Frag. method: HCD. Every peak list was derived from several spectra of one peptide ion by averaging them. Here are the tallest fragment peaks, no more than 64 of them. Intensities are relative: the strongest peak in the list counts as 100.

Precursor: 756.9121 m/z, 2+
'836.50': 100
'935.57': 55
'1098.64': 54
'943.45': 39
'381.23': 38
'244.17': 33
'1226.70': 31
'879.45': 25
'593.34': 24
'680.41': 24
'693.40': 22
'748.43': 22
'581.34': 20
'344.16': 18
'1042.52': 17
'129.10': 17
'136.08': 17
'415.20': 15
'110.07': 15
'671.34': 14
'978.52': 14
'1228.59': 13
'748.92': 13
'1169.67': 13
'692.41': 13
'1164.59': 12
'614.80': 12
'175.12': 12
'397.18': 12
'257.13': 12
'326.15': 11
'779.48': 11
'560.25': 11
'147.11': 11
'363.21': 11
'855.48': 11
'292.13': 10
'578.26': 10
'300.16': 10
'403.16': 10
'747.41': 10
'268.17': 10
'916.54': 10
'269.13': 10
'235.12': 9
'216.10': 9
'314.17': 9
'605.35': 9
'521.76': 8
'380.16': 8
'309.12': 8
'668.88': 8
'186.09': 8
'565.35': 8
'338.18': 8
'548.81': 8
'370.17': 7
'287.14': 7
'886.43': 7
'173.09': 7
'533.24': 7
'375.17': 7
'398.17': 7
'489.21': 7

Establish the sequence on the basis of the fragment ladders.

Converting the precursor at m/z 756.9121 (2+) to neutral mass gives 1511.810 Da.

Take water plus a proton (19.018) as the start and read the y series from the C-terminus:
y1 147.11: +128.09 = K
y2 244.17: +97.06 = P
y3 381.23: +137.06 = H
y5 581.34: +200.11 = possibly L/I + S, or T + V
y6 680.41: +99.07 = V
y7 779.48: +99.07 = V
y8 836.50: +57.02 = G
y9 935.57: +99.07 = V
y10 1098.64: +163.07 = Y
y11 1169.67: +71.03 = A
y12 1226.70: +57.03 = G
Intact peptide (MH+) less the final y ion: 286.12 = a gap that this step does not resolve

b ions, from the N-terminus, starting at a proton (1.007):
b(n) 287.14: +286.13 = a gap that this step does not resolve
b(n) 344.16: +57.02 = G
b(n) 415.20: +71.04 = A
b(n) 578.26: +163.06 = Y

These steps get as far as <gap 286.13>GAYVGVV<gap 200.11>HPK, leaving the gaps open.

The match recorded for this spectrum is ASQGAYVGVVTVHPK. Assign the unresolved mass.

The gap of 286.13 is ASQ, calculated 286.128.
The gap of 200.11 is TV, calculated 200.116.
Peptide mass: 1511.810 Da (calculated).

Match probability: 99%
Annotated peaks:
- 110.07: imm. H
- 129.10: y1-H2O
- 136.08: imm. Y
- 147.11: y1
- 186.09: int. QG
- 216.10: int. SQ
- 235.12: int. HP
- 244.17: y2
- 257.13: int. QGA
- 269.13: b3-H2O
- 287.14: b3
- 292.13: int. GAY
- 326.15: b4-H2O
- 338.18: int. TVH
- 344.16: b4
- 363.21: y3-H2O
- 381.23: y3
- 397.18: b5-H2O
- 398.17: b5-NH3
- 415.20: b5
- 560.25: b6-H2O
- 578.26: b6
- 581.34: y5
- 668.88: y13-H2O++
- 680.41: y6
- 779.48: y7
- 836.50: y8
- 935.57: y9
- 1098.64: y10
- 1169.67: y11
- 1226.70: y12